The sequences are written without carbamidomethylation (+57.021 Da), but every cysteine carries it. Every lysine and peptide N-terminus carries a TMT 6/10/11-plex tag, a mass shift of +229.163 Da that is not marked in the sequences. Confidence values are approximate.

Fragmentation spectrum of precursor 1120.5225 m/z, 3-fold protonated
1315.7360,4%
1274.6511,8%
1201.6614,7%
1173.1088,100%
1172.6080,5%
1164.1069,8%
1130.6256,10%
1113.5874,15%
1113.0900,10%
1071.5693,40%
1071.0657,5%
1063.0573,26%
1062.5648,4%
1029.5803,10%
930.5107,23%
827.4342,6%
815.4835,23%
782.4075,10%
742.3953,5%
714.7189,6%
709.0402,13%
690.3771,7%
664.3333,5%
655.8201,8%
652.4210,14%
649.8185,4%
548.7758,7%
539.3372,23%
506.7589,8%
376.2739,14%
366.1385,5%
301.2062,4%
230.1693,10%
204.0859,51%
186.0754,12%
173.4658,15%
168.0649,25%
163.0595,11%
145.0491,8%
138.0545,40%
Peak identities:
* 138.0545 = ox HexNAc fragment
* 168.0649 = ox HexNAc-2H2O
* 186.0754 = ox HexNAc-H2O
* 204.0859 = ox HexNAc
* 230.1693 = whole tag
* 301.2062 = b1+
* 366.1385 = ox HexHexNAc
* 376.2739 = y1+
* 506.7589 = b9++
* 539.3372 = y2+
* 548.7758 = b10-NH3++
* 652.4210 = y3+
* 655.8201 = b12-NH3++
* 664.3333 = b12++
* 690.3771 = b6+
* 714.7189 = Y0+++
* 782.4075 = y12-NH3++
* 815.4835 = y4+
* 827.4342 = b7+
* 930.5107 = y5+
* 1029.5803 = y6+
* 1071.5693 = Y0++
* 1130.6256 = y7+
* 1173.1088 = Y1++
* 1201.6614 = y8+
* 1274.6511 = Y2++
Peptide call: AFGGAGHN(HexNAc2Hex5)ATVDYLYK picked at isotope +1 (90%)
Molecular formula: C139[13C]8H226N24[15N]2O62
Theoretical neutral mass: 3357.5540 Da
Bond coverage: 11 of 15
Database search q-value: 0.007
Source protein: Peptide hydrolase (CTHT_0000910, G0RYX4)
Precursor neutral mass: 3358.546 Da (M+1 peak)
Order not fixed by the main ion series: F2-G6

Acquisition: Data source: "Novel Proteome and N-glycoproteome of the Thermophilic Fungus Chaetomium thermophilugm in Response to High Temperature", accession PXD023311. The analysed material came from Thermochaetoides thermophila. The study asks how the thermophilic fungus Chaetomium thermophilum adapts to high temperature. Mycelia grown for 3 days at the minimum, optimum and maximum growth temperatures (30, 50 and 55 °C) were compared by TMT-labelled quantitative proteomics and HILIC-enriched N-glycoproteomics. The peptides come from proteins digested with trypsin. Mass spectrometer: Q Exactive Plus. Fragmentation method: HCD.